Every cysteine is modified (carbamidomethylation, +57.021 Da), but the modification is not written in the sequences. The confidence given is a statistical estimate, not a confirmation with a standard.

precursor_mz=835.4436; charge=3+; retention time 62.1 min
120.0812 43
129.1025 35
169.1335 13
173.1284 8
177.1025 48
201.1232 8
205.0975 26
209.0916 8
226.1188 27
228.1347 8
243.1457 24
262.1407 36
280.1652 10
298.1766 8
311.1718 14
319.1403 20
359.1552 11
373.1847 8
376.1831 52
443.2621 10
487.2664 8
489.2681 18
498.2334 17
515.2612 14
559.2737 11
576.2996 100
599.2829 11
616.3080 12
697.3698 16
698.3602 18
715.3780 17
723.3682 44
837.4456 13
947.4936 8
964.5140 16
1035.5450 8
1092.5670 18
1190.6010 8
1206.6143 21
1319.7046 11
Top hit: GFNPVTVNSLGVLNGAQLFSLNKD
Certainty: 99%
Competing matches: n/a
Chemical formula: C112H178N30O35
Theoretical neutral mass: 2503.3071 Da
Mass error: +0.8 ppm
Explained intensity: 84%
Protein match: Epidermal growth factor receptor kinase substrate 8 (EPS8, Q12929)
Position in protein: 738-761
Neutral mass: 2503.309 Da
Order not fixed by the main ion series: G1-F2, P4-V5, N8-V12, Q17-L18, K23-D24
Identified fragments:
- 120.0812: Imm-F
- 173.1284: internal VT-CO
- 177.1025: a2
- 201.1232: internal VT
- 205.0975: b2
- 228.1347: internal LN
- 243.1457: internal NK
- 262.1407: y2
- 280.1652: internal PVT-H2O
- 298.1766: internal PVT
- 311.1718: internal NPV
- 319.1403: b3
- 359.1552: y3-NH3
- 376.1831: y3
- 443.2621: internal SLNK
- 487.2664: a5
- 489.2681: y4
- 498.2334: b5-NH3
- 515.2612: b5
- 559.2737: y5-NH3
- 576.2996: y5
- 599.2829: b6-NH3
- 616.3080: b6
- 697.3698: b7-H2O
- 715.3780: b7
- 723.3682: y6
- 947.4936: y8-NH3
- 964.5140: y8
- 1035.5450: y9
- 1092.5670: y10
- 1206.6143: y11
- 1319.7046: y12

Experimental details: The sample was taken from Homo sapiens. Fragmented using HCD.